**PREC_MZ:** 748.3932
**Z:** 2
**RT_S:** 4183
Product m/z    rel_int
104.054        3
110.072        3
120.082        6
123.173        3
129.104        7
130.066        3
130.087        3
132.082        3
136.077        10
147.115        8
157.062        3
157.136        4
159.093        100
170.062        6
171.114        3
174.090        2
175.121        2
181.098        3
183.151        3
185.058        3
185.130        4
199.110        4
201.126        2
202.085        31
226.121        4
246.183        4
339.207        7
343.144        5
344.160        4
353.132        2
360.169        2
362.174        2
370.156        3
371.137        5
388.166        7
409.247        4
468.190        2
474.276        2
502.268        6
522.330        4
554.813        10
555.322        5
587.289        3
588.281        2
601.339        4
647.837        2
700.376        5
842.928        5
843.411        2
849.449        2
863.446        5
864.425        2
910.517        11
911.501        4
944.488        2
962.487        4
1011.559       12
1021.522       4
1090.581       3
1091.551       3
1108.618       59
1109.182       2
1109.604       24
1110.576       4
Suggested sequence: SNWPTYPQLYVK
How sure: 99%
Mods: none
Formula: C72H102N16O19
Monoisotopic mass: 1494.7507 Da
Precursor error: +14.1 ppm
Matched intensity: 70%
Bond coverage: 8 of 11
Protein match: Glutaredoxin-3 (GLRX3, O76003)
Location: 297-308
Taxon: Homo sapiens
Measured neutral mass: 1494.772 Da
Termini: one end was not made by the enzyme
Residues whose order the peaks leave open: S1-N2, Y6-Q8
Peak labels: 159.093 is immonium W, 1108.618 is y9, 202.085 is b2, 1011.559 is y8, 910.517 is y7, 554.813 is y9++, 136.077 is immonium Y, 147.115 is y1, 388.166 is b3, 339.207 is PQL internal, 129.104 is y1-H2O, 371.137 is b3-NH3, 700.376 is PTYPQL internal, 601.339 is PQLYV internal, 199.110 is PT internal, 226.121 is PQ internal, 409.247 is y3, 246.183 is y2, 522.330 is y4, 181.098 is PT-H2O internal, 171.114 is PT-CO internal, 130.087 is y1-NH3, 370.156 is b3-H2O, 185.058 is b2-NH3, 587.289 is PTYPQ internal, 360.169 is a3, 174.090 is a2, 468.190 is b4-NH3, 362.174 is PTY internal

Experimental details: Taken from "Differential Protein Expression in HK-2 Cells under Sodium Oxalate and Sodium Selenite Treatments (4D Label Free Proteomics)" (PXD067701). The sample comes from Homo sapiens. The sample: strain: HK-2; material: cells. Digestion protease: trypsin. The peptide ions were fragmented by HCD; the mass spectrometer was Q Exactive.